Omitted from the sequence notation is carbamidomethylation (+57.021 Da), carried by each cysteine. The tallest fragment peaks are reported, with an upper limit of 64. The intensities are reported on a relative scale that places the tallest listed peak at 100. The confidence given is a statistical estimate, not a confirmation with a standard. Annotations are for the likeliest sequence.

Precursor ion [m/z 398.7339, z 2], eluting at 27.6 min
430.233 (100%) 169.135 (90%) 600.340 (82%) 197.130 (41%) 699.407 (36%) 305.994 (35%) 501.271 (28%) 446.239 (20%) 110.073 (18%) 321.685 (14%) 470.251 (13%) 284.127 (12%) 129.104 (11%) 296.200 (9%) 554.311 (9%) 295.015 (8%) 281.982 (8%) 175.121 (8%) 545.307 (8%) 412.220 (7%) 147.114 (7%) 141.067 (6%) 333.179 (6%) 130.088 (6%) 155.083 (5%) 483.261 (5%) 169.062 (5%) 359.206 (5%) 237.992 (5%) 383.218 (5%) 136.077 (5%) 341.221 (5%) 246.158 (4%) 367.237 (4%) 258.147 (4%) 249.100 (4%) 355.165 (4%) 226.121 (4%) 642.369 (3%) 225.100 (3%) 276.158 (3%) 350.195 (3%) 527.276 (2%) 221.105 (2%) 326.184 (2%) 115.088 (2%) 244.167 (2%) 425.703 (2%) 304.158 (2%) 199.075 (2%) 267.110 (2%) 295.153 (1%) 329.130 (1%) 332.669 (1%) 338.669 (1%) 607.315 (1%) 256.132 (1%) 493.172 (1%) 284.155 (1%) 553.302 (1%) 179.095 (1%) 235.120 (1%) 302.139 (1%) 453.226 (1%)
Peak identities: y1 +K at 147.114, y2 +E at 276.158, y3 +G at 333.179, y4 +P at 430.233, y5 +A at 501.271, y6 +V at 600.340, y7 +V at 699.407, b2 +PV at 197.130, b3 +V at 296.200, b4 +A at 367.237, y1-H2O at 129.104, y1-NH3 at 130.088, y2-H2O at 258.147, y4-H2O at 412.220, y5-H2O at 483.261, a2 at 169.135, int(PG) at 155.083, int(APG) at 226.121, int(PGE) at 284.127, int(APGE) at 355.165
Match: PVVAPGEK
Assignment confidence: high
Monoisotopic mass: 795.4491 Da; Precursor mass error: +5.3 ppm; Species: Homo sapiens; Residues the ladder does not order: none

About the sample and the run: Origin (species): Homo sapiens. Tandem mass spectra were obtained by HCD.